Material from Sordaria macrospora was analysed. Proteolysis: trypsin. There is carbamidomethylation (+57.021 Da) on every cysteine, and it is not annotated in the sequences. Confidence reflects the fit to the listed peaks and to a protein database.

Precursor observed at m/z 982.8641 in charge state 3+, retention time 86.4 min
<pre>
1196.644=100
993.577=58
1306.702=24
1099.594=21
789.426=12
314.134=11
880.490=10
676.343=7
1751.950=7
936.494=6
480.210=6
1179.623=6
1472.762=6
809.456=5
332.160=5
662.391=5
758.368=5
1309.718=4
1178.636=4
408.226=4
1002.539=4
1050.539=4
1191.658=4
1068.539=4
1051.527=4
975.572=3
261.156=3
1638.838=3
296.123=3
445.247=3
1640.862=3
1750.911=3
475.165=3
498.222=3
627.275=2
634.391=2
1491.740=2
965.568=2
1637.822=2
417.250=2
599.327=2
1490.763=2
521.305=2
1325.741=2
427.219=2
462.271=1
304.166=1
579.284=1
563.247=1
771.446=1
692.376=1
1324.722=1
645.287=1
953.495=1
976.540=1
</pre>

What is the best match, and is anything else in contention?
KGYLTVFALPTDPSFLPPSGSHLIFNK
Confidence in the match: 0.99
Next best: none close

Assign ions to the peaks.
261.156 y2; 296.123 int(PTD-H2O); 314.134 int(PTD); 332.160 b3-NH3; 408.226 y3; 427.219 int(LPTD); 445.247 b4-NH3; 462.271 b4; 498.222 int(PTDPS); 521.305 y4; 579.284 int(PSGSHL); 634.391 y5; 645.287 int(PTDPSF); 662.391 b6; 771.446 y6; 809.456 b7; 880.490 b8; 975.572 b9-H2O; 976.540 b9-NH3; 993.577 b9; 1002.539 y9; 1099.594 y10; 1178.636 y11-H2O; 1179.623 y11-NH3; 1191.658 b11; 1196.644 y11; 1306.702 b12; 1309.718 y12; 1472.762 b14-H2O; 1490.763 b14; 1640.862 y15; 1750.911 b16

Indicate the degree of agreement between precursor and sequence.
m/z calculated: 982.8636. Resulting error: +0.5 ppm.